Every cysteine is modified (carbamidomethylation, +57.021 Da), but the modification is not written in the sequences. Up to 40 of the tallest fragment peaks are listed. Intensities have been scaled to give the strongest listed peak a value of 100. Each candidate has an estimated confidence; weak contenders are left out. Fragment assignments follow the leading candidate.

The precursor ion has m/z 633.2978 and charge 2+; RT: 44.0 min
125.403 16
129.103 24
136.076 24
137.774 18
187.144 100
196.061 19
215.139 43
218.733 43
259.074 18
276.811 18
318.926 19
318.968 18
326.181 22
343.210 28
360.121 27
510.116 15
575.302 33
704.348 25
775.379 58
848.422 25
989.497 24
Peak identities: 343.210 [y3]; 575.302 [y5]; 704.348 [y6]; 775.379 [y7]; 989.497 [y9]; 326.181 [y3-NH3]; 259.074 [b2-H2O]; 360.121 [b3-H2O]
Leading candidate: EM(ox)TLAEMTPAR, 99%
Formula: C51H88N14O19S2
Matched intensity: 38%
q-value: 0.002
Observed mass: 1264.581 Da

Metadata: Origin (species): Aspergillus fumigatus CEA10. Recorded for this sample: strain: CEA10; extract: SDS buffer extract. The proteins were cleaved with trypsin. What were the spectra measured on? Q Exactive HF.